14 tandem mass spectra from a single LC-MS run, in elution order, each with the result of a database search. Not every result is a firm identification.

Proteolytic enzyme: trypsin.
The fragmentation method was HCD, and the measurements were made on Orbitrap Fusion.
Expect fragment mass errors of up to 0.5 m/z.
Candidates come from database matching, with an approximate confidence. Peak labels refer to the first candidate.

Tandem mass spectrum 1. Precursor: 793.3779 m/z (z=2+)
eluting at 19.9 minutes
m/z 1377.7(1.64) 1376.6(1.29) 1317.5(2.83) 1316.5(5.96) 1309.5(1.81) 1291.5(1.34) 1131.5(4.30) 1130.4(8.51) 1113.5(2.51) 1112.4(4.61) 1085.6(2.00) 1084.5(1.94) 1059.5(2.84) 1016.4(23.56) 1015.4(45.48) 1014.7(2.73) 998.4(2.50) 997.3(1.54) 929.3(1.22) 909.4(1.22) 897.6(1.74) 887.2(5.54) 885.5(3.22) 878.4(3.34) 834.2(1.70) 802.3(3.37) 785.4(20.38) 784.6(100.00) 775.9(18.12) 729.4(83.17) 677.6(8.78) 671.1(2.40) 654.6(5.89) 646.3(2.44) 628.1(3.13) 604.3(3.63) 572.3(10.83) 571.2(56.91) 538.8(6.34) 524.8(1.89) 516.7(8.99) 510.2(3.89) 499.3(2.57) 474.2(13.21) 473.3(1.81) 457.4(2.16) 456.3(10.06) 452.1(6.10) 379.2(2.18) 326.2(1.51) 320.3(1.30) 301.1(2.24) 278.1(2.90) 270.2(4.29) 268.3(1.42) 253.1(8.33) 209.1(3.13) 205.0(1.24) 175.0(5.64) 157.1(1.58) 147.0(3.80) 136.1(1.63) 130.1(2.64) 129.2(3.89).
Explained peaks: y1 +K at 147.0 | y2 +M at 278.1 | y3 +T at 379.2 | y4 +M at 510.2 | y6 +YE at 802.3 | y8 +GR at 1015.4 | y9 +N[+0.9840] at 1130.4 | y11 +GE at 1316.5 | b2 +IR at 270.2 | b4 +GE at 456.3 | b5 +N[+0.9840] at 571.2 | b8++ +GRY at 474.2 | b9++ +E at 538.8 | b10++ +M at 604.3 | y1-H2O at 129.2 | y8-NH3 at 998.4 | y8-H2O++ at 499.3 | y9-H2O at 1112.4 | b2-NH3 at 253.1 | b9-NH3 at 1059.5 | b11-NH3 at 1291.5 | precursor-H2O++ at 784.6 | b4 M+1 at 457.4 | b5 M+1 at 572.3 | y8 M+1 at 1016.4 | y9 M+1 at 1131.5 | y11 M+1 at 1317.5
Top hit: IRGEN[+0.9840]GRYEMTMK, probability 99%
Modifications: deamidation on N5; Formula: C65H108N20O22S2; Mass error: +1.5 ppm

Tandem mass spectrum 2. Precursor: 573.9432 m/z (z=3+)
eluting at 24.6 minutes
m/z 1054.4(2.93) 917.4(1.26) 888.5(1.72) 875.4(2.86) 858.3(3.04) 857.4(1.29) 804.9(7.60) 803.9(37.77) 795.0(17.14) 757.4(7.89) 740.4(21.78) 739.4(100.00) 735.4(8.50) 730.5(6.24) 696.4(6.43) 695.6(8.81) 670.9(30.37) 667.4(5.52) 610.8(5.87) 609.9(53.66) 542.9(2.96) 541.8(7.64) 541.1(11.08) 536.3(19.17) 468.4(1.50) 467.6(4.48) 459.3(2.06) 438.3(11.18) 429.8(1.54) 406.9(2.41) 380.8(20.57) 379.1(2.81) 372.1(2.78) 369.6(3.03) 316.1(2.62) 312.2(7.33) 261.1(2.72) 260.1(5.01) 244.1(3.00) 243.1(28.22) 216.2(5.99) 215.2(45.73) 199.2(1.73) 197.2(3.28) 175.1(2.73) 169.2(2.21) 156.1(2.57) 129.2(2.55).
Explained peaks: y1 +H at 156.1 | y5++ at 380.8 | y6 +N[+0.9840] at 875.4 | y6++ at 438.3 | y9++ +FPV at 609.9 | y10++ +D at 667.4 | y12++ +SG at 739.4 | y13++ +E at 803.9 | b2 +IE at 243.1 | y6-NH3 at 858.3 | y12-H2O++ at 730.5 | y13-H2O++ at 795.0 | a2 at 215.2 | y11++ or b12-H2O++ at 695.6
Top hit: IESGDFPVN[+0.9840]EYRRH, probability 98%
Modifications: deamidation on N9; Formula: C75H110N22O25; Mass error: +3.8 ppm

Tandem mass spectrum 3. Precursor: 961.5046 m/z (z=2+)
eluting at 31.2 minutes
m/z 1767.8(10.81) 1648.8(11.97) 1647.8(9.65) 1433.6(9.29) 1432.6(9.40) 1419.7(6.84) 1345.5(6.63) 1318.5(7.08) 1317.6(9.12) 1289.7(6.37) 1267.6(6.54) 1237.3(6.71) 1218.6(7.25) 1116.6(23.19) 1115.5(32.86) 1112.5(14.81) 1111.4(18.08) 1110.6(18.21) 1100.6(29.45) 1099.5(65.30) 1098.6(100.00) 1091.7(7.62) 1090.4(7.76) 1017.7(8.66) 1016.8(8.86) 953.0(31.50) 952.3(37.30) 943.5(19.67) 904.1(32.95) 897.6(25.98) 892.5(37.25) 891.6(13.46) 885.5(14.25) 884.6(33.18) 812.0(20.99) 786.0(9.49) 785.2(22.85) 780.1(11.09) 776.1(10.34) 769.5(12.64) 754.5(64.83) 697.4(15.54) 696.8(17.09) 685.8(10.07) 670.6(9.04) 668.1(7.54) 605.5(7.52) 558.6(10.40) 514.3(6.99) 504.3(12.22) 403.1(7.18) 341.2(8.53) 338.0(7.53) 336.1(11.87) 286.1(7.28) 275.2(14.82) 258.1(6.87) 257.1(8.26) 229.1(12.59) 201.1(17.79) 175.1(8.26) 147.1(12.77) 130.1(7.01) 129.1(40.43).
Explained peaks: y1 +K at 147.1 | y2 +K at 275.2 | y4 +GA at 403.1 | y5 +T at 504.3 | y6 +T at 605.5 | y10 at 1016.8 | y13++ +GYR at 696.8 | y14++ +D at 754.5 | y15++ +N[+0.9840] at 812.0 | y17++ +LA at 904.1 | b2 +DL at 229.1 | b10 at 1090.4 | b11 +Q at 1218.6 | b12 +V at 1317.6 | b16 at 1647.8 | y1-H2O at 129.1 | y2-H2O at 257.1 | a2 at 201.1 | a12 at 1289.7 | precursor-H2O++ at 952.3 | b12 M+1 at 1318.5 | b16 M+1 at 1648.8
Top hit: DLAN[+0.9840]DGYRAIQVTTGAKK, probability 95%
Modifications: deamidation on N4; Formula: C82H136N24O29; Mass error: +2.2 ppm

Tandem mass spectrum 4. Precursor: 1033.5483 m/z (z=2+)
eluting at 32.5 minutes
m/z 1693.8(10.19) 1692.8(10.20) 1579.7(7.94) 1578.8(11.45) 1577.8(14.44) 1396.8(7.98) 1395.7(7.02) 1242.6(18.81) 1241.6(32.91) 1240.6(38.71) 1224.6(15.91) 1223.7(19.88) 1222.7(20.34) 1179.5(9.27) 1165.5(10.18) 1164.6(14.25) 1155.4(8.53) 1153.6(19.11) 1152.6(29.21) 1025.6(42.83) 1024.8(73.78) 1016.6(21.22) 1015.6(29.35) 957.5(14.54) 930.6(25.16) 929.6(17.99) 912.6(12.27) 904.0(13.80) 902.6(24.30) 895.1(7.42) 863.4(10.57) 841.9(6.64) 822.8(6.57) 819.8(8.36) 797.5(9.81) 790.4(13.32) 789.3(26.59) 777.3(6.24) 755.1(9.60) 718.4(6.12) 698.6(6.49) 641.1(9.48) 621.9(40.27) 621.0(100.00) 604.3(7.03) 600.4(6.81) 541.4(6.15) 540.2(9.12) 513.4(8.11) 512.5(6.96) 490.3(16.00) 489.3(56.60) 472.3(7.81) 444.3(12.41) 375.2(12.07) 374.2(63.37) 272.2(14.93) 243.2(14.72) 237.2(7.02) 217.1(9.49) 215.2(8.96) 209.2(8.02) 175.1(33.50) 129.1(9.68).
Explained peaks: y1 +R at 175.1 | y3 +AK at 374.2 | y4 +N[+0.9840] at 489.3 | y5 +D at 604.3 | y7 +GQ at 789.3 | y8 +I at 902.6 | y9 +I at 1015.6 | y10 +H at 1152.6 | y11++ +K at 641.1 | y12 +D at 1395.7 | y12++ at 698.6 | y13++ +L at 755.1 | y15++ +SE at 863.4 | y16++ +V at 912.6 | b2 +EI at 243.2 | b10 at 1164.6 | b14 at 1577.8 | b15 +N[+0.9840] at 1692.8 | y4-NH3 at 472.3 | b5-H2O at 540.2 | a2 at 215.2 | precursor-H2O++ at 1024.8 | y3 M+1 at 375.2 | y4 M+1 at 490.3 | y7 M+1 at 790.4 | y9 M+1 at 1016.6 | y10 M+1 at 1153.6 | b10 M+1 at 1165.5 | b14 M+1 at 1578.8 | b15 M+1 at 1693.8
Top hit: EIVSELDKHIIGQDN[+0.9840]AKR, probability 98%
Modifications: deamidation on N15; Formula: C88H148N26O31; Mass error: +0.8 ppm

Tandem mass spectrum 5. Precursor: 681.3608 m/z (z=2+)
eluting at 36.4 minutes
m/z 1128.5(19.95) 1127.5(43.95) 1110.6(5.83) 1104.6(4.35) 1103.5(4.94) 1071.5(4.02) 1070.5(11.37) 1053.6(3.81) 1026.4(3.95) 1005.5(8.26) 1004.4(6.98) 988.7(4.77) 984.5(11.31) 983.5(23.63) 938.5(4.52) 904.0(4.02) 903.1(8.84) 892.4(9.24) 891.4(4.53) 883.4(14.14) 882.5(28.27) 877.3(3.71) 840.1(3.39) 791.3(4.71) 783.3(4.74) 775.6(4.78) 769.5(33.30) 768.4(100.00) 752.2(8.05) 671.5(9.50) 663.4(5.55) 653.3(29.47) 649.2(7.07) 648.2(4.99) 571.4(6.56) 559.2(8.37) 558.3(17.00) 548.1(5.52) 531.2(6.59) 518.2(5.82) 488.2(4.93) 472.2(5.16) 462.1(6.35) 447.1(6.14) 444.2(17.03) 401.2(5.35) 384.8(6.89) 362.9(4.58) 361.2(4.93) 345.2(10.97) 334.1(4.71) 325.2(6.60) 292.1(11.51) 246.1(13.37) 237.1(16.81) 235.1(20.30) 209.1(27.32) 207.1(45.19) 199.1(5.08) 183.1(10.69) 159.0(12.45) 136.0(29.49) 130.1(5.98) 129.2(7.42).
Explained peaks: y2 +RA at 246.1 | y3 +V at 345.2 | y4 +V at 444.2 | y5 +N at 558.3 | y6 +I at 671.5 | y7 +P at 768.4 | y7++ at 384.8 | y8 +N at 882.5 | y9 +T at 983.5 | y10 +S at 1070.5 | y11 +G at 1127.5 | b2 +AY at 235.1 | b3 +G at 292.1 | y6-H2O at 653.3 | y11-NH3 at 1110.6 | b4-H2O at 361.2 | b5-H2O at 462.1 | a2 at 207.1 | imm Y at 136.0 | y5 M+1 at 559.2 | y7 M+1 at 769.5 | y8 M+1 at 883.4 | y9 M+1 at 984.5 | y10 M+1 at 1071.5 | y11 M+1 at 1128.5
Top hit: AYGSTNPINVVRA, probability 99%
Modifications: none; Formula: C59H96N18O19; Mass error: -2.1 ppm

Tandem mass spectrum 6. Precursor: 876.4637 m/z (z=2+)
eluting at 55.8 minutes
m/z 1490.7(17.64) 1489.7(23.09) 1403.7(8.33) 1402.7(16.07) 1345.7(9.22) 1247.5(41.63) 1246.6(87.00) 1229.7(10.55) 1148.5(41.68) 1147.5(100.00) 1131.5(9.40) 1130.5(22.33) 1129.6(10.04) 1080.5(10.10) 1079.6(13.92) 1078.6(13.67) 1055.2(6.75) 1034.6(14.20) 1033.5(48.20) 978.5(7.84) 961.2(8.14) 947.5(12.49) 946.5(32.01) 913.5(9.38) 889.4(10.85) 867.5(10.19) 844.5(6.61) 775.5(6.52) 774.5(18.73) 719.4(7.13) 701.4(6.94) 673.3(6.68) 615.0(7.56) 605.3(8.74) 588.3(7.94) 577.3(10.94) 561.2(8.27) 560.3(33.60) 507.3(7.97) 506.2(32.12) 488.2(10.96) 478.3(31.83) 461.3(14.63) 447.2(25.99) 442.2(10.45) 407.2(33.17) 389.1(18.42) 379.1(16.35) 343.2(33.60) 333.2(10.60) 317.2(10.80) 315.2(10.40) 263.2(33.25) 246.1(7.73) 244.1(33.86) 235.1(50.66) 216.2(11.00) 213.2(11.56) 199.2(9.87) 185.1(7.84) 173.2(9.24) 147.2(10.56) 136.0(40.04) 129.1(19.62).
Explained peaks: no assignments
Top hit: no reliable match

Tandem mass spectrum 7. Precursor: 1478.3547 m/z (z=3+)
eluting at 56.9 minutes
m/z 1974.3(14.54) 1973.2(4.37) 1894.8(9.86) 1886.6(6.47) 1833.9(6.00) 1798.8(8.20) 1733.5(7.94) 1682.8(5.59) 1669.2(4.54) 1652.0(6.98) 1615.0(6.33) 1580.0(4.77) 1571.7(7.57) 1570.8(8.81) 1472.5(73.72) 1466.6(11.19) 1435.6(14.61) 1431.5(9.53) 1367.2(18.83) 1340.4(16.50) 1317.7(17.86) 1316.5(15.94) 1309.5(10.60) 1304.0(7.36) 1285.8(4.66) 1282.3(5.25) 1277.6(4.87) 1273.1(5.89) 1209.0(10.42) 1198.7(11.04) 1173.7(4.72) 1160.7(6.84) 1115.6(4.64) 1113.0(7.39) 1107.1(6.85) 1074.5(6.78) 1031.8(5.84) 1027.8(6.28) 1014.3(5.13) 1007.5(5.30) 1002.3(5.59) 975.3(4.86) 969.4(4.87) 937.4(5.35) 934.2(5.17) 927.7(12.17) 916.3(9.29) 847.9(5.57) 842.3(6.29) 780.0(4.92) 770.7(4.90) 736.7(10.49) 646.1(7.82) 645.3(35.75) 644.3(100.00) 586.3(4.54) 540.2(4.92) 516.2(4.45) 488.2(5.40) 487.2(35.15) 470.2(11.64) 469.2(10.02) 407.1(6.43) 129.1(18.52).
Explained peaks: y5 at 644.3 | y9 at 1115.6 | y14 at 1570.8 | y16 +VE at 1798.8 | y35++ at 1973.2 | b4 at 487.2 | b18++ at 1031.8 | b20++ +EE at 1160.7 | b25++ at 1431.5 | b28++ +PEA at 1580.0 | b34++ at 1894.8 | y1-H2O at 129.1 | y15-NH3 at 1682.8 | b4-H2O at 469.2 | b4-NH3 at 470.2 | precursor-NH3+++ at 1472.5 | b4 M+1 at 488.2 | y5 M+1 at 645.3 | y14 M+1 at 1571.7
Top hit: EQKTPEGQAPEEIIMDQHEEIEAVEPEASAEQVDPRDEK as its M+2 isotope, probability 65%; or EQKTPEGQAPEEIIMDQ[+0.9840]HEEIEAVEPEASAEQVDPRDEK as its M+1 isotope, probability 10%

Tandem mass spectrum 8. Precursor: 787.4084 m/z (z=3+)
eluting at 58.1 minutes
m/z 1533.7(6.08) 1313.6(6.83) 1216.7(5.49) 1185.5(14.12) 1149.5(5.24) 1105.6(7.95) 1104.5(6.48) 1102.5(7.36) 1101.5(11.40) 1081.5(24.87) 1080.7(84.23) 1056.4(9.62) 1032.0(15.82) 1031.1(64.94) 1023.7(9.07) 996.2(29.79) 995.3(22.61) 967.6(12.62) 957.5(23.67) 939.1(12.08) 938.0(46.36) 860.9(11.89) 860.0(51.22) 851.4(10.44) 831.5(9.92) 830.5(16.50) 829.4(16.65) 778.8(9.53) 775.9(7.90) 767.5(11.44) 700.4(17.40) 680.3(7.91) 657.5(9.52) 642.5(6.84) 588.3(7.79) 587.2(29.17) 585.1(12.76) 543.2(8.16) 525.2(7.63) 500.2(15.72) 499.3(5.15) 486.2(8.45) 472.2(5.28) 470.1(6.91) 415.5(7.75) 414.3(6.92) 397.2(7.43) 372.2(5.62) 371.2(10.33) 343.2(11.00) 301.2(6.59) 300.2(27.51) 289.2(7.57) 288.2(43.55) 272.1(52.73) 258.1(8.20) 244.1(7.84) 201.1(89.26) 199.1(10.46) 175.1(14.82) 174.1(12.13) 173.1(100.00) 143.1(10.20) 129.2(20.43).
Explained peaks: y1 +R at 175.1 | y2 +L at 288.2 | y4 +PN[+0.9840] at 500.2 | y5 +S at 587.2 | y6 +I at 700.4 | y7 +E at 829.4 | y8 +Q at 957.5 | y9 +V at 1056.4 | y10 +E at 1185.5 | y11 +K at 1313.6 | y11++ at 657.5 | y13 +GY at 1533.7 | y13++ at 767.5 | y15++ +GQ at 860.0 | y17++ +GV at 938.0 | y18++ +D at 995.3 | y19++ +A at 1031.1 | y20++ +V at 1080.7 | b2 +TV at 201.1 | b3 +V at 300.2 | b4 +A at 371.2 | b5 +D at 486.2 | b6 +G at 543.2 | b7 +V at 642.5 | b9++ +GQ at 414.3 | b6-H2O at 525.2 | a2 at 173.1 | a3 at 272.1 | y15-NH3++ or y15-H2O++ at 851.4
Top hit: TVVADGVGQGYKEVQEISPN[+0.9840]LR, probability 98%
Modifications: deamidation on N20; Formula: C102H166N28O36; Mass error: +0.6 ppm

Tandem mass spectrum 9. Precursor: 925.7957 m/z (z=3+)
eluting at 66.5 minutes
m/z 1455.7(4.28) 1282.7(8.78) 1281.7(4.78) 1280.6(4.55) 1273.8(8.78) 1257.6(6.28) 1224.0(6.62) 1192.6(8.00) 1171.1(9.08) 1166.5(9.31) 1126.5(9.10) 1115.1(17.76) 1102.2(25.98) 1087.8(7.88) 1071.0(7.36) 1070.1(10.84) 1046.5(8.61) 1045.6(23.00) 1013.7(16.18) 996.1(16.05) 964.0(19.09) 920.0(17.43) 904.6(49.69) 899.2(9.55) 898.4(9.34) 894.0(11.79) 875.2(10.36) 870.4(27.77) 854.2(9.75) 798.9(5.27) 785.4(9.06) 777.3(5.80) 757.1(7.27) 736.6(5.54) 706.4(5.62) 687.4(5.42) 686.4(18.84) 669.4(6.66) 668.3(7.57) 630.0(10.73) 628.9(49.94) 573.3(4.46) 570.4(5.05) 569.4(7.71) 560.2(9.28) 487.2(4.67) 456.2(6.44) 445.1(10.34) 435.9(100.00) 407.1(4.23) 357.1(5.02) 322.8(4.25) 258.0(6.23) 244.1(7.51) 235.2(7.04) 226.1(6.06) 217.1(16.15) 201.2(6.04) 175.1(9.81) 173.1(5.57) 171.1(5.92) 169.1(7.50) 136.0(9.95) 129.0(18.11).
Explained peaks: y1 +R at 175.1 | y4++ +AIR at 258.0 | y5++ +E at 322.8 | y7 +PE at 870.4 | y7++ at 435.9 | y11++ at 628.9 | y15++ at 875.2 | y17++ +IE at 996.1 | y18++ +V at 1045.6 | y19++ +L at 1102.2 | y22++ +LDK at 1280.6 | b2 +TD at 217.1 | b4 +LD at 445.1 | b5 +K at 573.3 | b7 +LV at 785.4 | b8 +I at 898.4 | y13-NH3 at 1455.7 | b6-H2O at 668.3 | b6 or y12++ at 686.4 | b21++ or y20++ at 1166.5 | precursor-H2O+++ at 920.0
Top hit: TDLDKLVIEM[+15.9949]ETN[+0.9840]GTIDPEEAIRR, probability 95%
Modifications: oxidation on M10 and deamidation on N13; Formula: C116H195N31O45S; Mass error: +0.3 ppm

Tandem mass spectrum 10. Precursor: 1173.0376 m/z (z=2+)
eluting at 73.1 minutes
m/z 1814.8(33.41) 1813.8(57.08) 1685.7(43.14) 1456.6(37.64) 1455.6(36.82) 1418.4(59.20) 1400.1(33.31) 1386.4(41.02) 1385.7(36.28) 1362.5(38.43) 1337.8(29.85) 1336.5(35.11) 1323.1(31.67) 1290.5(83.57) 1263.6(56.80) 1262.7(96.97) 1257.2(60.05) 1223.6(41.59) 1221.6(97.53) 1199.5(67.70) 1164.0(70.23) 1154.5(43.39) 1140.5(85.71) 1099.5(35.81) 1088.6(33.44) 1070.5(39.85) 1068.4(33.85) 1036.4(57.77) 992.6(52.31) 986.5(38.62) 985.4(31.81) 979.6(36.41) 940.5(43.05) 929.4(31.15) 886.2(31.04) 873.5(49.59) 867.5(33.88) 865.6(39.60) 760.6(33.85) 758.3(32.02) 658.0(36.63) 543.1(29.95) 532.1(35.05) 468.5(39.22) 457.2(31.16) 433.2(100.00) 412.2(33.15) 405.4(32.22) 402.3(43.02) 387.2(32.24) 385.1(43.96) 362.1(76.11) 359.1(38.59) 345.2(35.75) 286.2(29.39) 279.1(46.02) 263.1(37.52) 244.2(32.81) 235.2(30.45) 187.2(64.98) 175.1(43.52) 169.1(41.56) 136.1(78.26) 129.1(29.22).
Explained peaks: y1 +R at 175.1 | y3 +VQ at 402.3 | y6 +ENL at 758.3 | y7 +D at 873.5 | y8 +Y at 1036.4 | y10 +GQ at 1221.6 | y12 +AY at 1455.6 | y14 +N[+0.9840]D at 1685.7 | y16 +GA at 1813.8 | y18++ +AV at 992.6 | y20++ +DV at 1099.5 | b2 +FD at 263.1 | b3 +V at 362.1 | b4 +A at 433.2 | b5 +V at 532.1 | y2-NH3 at 286.2 | a2 at 235.2 | precursor-H2O++ at 1164.0 | imm Y at 136.1 | y12 M+1 at 1456.6 | y16 M+1 at 1814.8
Top hit: FDVAVGAN[+0.9840]DAYGQYDENLVQR, probability 75%; or FDVAVGANDAYGQ[+0.9840]YDENLVQR, probability 10%

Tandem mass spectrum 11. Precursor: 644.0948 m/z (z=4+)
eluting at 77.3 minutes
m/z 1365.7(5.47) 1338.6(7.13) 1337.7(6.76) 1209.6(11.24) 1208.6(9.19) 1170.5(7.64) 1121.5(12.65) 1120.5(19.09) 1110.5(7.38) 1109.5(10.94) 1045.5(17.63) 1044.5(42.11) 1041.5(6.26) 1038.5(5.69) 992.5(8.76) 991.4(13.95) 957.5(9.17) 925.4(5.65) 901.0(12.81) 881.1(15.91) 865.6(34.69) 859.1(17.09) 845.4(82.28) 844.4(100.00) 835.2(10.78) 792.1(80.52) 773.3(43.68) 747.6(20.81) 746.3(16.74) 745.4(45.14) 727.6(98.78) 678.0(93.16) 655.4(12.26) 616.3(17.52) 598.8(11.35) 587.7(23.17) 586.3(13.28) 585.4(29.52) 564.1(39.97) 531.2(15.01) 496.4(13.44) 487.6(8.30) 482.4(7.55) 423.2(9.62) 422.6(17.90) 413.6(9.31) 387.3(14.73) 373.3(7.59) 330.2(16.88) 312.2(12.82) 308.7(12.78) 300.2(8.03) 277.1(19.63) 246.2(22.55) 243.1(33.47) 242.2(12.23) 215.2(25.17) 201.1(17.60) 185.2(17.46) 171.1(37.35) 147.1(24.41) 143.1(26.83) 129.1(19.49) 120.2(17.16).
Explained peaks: no assignments
Top hit: no peptide assigned

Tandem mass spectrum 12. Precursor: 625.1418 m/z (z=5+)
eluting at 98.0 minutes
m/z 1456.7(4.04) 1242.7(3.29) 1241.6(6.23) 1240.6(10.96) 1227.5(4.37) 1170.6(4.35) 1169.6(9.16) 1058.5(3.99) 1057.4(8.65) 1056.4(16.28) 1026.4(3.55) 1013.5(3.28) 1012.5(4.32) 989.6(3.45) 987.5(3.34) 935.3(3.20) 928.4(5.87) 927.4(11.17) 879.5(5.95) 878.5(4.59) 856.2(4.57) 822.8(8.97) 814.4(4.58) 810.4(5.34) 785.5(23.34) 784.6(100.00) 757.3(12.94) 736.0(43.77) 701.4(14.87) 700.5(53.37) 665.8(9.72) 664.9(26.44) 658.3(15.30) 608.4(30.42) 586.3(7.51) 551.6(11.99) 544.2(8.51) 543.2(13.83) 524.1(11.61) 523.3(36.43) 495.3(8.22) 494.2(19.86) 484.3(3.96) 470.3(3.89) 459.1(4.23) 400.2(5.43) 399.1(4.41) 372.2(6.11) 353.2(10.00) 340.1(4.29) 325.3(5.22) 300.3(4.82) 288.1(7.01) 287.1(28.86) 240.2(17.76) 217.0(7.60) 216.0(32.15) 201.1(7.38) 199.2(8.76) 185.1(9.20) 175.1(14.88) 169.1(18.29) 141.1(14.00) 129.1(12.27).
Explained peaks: y1 +R at 175.1 | y4 +VLR at 543.2 | y5 +D at 658.3 | y8 +SEI at 987.5 | y8++ at 494.2 | y9++ +D at 551.6 | y10++ +I at 608.4 | y12++ +AL at 700.5 | y13++ +A at 736.0 | y14++ +P at 784.6 | y14+++ at 523.3 | y28+++ at 1012.5 | b2 +SQ at 216.0 | b3 +A at 287.1 | b4 +I at 400.2 | b6 +EG at 586.3 | b12 at 1227.5 | a4 at 372.2 | y11++ or y18-H2O+++ at 664.9
Top hit: SQAIEGLVKAN[+0.9840]DIDVPAALIDSEIDVLRR, probability 80%; or SQAIEGLVKANDIDVPAALIDSEIDVLRR as its M+1 isotope, probability 5%

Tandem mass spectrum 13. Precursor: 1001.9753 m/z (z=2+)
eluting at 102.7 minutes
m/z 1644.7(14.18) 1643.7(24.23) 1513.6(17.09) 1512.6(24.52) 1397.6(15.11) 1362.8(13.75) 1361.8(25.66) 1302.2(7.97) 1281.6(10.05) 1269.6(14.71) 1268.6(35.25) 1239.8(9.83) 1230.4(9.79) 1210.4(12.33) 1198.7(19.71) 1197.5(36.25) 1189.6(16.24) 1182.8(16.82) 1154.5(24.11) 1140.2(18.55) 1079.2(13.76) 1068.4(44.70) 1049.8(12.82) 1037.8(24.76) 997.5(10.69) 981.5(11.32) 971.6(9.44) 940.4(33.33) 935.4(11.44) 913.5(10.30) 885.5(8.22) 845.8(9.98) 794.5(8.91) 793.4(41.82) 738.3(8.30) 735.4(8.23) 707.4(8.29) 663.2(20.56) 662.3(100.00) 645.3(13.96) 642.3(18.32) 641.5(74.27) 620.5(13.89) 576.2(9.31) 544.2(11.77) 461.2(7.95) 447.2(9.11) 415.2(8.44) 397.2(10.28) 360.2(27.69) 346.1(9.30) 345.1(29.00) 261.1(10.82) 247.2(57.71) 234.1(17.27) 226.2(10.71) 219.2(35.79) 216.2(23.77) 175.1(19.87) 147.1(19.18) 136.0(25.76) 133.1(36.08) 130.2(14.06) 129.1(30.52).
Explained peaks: no assignments
Top hit: no peptide assigned

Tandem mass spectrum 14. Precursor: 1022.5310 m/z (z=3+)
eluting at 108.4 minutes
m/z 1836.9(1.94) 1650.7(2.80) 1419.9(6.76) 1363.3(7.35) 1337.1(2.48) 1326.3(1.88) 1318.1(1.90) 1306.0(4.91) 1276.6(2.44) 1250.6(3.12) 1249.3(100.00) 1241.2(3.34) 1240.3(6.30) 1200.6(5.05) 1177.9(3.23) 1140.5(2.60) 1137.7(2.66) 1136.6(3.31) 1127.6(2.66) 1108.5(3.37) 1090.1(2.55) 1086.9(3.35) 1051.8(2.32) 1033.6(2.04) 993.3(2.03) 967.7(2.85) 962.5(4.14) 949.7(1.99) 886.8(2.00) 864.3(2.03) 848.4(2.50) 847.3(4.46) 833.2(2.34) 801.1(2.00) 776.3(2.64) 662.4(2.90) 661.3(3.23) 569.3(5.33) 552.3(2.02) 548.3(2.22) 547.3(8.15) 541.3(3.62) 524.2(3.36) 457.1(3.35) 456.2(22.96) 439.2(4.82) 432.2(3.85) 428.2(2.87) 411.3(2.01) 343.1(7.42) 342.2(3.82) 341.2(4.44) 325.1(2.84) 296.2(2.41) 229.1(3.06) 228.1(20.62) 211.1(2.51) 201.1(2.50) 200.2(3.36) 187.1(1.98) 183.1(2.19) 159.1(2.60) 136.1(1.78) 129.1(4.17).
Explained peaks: y4 at 432.2 | y5 +D at 547.3 | y7 +NN[+0.9840] at 776.3 | y8 +A at 847.3 | y9 +D at 962.5 | y20++ at 1051.8 | y21++ +A at 1086.9 | y24++ +GAV at 1200.6 | y25++ +P at 1249.3 | y27++ +DI at 1363.3 | y28++ +L at 1419.9 | b2 +IN at 228.1 | b3 +L at 341.2 | b4 +D at 456.2 | b5 +I at 569.3 | y1-H2O at 129.1 | y22-H2O++ at 1127.6 | b2-NH3 at 211.1 | b4-NH3 at 439.2 | b5-NH3 at 552.3 | a4 at 428.2 | a5 at 541.3 | b4 M+1 at 457.1 | y5 M+1 at 548.3 | y8 M+1 at 848.4
Top hit: INLDIPGAVAQALREDLGGTVDANN[+0.9840]DITAK, probability 55%; or INLDIPGAVAQALREDLGGTVDAN[+0.9840]NDITAK, probability 40%